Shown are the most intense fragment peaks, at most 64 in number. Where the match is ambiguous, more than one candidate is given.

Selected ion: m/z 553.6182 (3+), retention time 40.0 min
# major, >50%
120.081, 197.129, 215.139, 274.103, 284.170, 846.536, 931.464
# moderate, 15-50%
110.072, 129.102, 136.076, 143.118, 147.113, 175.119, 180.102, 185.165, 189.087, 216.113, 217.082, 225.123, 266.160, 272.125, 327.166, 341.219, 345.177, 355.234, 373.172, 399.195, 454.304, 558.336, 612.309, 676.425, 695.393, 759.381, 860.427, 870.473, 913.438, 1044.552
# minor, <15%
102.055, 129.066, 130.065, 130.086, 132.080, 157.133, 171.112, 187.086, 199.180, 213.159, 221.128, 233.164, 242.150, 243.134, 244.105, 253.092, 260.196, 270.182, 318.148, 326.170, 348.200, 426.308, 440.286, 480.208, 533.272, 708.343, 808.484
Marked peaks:
y1 +K	147.113
y2 +H	284.170
y3 +D	399.195
y5 +NV	612.309
y6 +F	759.381
y7 +T	860.427
y8 +A	931.464
y9 +I	1044.552
b2 +EL	243.134
y1-H2O	129.102
y1-NH3	130.086
y2-H2O	266.160
b2-H2O	225.123
b3-H2O	326.170
a1	102.055
a2	215.139
int. GVI	270.182
int. DGV	272.125
int. TDG	274.103
int. GVIA	341.219
int. TDGV	373.172
immonium H	110.072
immonium F	120.081
Candidate: ELTDGVIATFNVDHK
Probability: 99%
Theoretical neutral mass: 1657.8312 Da | Precursor error: +1.0 ppm | Bonds covered: 9 of 14 | Precursor neutral mass: 1657.833 Da

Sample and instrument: Recorded for this sample: run type: standard. Fragmentation method: HCD. The sample consists of synthetic peptides.